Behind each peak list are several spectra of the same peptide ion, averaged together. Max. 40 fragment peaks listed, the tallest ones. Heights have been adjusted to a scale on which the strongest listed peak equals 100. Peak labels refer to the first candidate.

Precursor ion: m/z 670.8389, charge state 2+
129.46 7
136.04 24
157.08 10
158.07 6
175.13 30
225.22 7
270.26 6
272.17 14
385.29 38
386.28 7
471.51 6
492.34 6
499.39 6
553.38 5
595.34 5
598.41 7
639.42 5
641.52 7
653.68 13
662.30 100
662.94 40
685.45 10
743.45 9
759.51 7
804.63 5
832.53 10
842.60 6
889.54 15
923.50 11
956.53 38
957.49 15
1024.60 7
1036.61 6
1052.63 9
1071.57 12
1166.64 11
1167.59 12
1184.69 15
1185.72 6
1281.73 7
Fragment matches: 175.13 -> y1, 743.45 -> y6, 842.60 -> y7, 956.53 -> y8, 1071.57 -> y9, 1184.69 -> y10, 270.26 -> b2, 385.29 -> b3, 499.39 -> b4, 598.41 -> b5, 685.45 -> b6, 832.53 -> b7, 889.54 -> b8, 1052.63 -> b9, 1166.64 -> b10, 157.08 -> y1-H2O, 272.17 -> y2-NH3, 492.34 -> y4-NH3, 639.42 -> y5-NH3, 1167.59 -> y10-NH3, 1024.60 -> a9, 662.30 -> parent-H2O 2+, 136.04 -> imm(Y), 386.28 -> b3 isotope, 957.49 -> y8 isotope, 1185.72 -> y10 isotope
Peptide call: RLDNVSFGYNR
Probability correct: 99%
Mods: none; Share of listed intensity explained: 76%; Cleavages seen: 10 of 10; Residues whose order the peaks leave open: none

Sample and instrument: Taxonomy: Zea mays. Fragmentation | HCD. Expect fragment mass errors of up to 0.5 m/z.